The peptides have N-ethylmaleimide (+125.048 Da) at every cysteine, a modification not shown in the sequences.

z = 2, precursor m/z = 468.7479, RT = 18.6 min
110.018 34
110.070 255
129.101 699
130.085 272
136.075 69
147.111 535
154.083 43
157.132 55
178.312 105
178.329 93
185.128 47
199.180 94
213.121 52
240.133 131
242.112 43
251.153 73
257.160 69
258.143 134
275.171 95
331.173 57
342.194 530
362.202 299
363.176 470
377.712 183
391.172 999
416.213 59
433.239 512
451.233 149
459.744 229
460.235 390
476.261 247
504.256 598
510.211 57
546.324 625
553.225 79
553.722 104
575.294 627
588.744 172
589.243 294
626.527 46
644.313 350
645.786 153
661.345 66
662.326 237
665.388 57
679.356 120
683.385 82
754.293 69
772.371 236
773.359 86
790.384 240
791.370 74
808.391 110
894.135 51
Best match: (-17.03)-QAAHLASQK 0.99
Calculated mass: 935.4825 Da; Mass error: -1.3 ppm; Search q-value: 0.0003; Measured neutral mass: 935.481 Da
Matched peaks:
110.018 34 n/a
110.070 255 immonium H
129.101 699 y(1)-H2O+
130.085 272 y(1)-NH3+
136.075 69 n/a
147.111 535 y(1)+
154.083 43 n/a
157.132 55 int. LA-CO
178.312 105 n/a
178.329 93 n/a
185.128 47 int. LA
199.180 94 n/a
213.121 52 n/a
240.133 131 n/a
242.112 43 n/a
251.153 73 int. HL
257.160 69 y(2)-H2O+
258.143 134 y(2)-NH3+
275.171 95 y(2)+
331.173 57 n/a
342.194 530 y(6)++
362.202 299 y(3)+
363.176 470 a(4)+
377.712 183 y(7)++
391.172 999 b(4)+
416.213 59 y(4)-NH3+
433.239 512 y(4)+
451.233 149 n/a
459.744 229 precursor-H2O++
460.235 390 precursor-NH3++
476.261 247 a(5)+
504.256 598 b(5)+
510.211 57 n/a
546.324 625 y(5)+
553.225 79 n/a
553.722 104 n/a
575.294 627 b(6)+
588.744 172 n/a
589.243 294 n/a
626.527 46 n/a
644.313 350 b(7)-H2O+
645.786 153 n/a
661.345 66 n/a
662.326 237 b(7)+
665.388 57 n/a
679.356 120 n/a
683.385 82 y(6)+
754.293 69 n/a
772.371 236 b(8)-H2O+
773.359 86 b(8)-NH3+
790.384 240 b(8)+
791.370 74 n/a
808.391 110 n/a
894.135 51 n/a

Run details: The study's record names Yarrowia lipolytica and Rhodotorula toruloides. Recorded for this sample: strain: IFO0880; material: cells; method: label-free data-dependent acquisition, Orbitrap Fusion Lumos. Proteolysis was carried out with trypsin. Fragment ions were generated by HCD.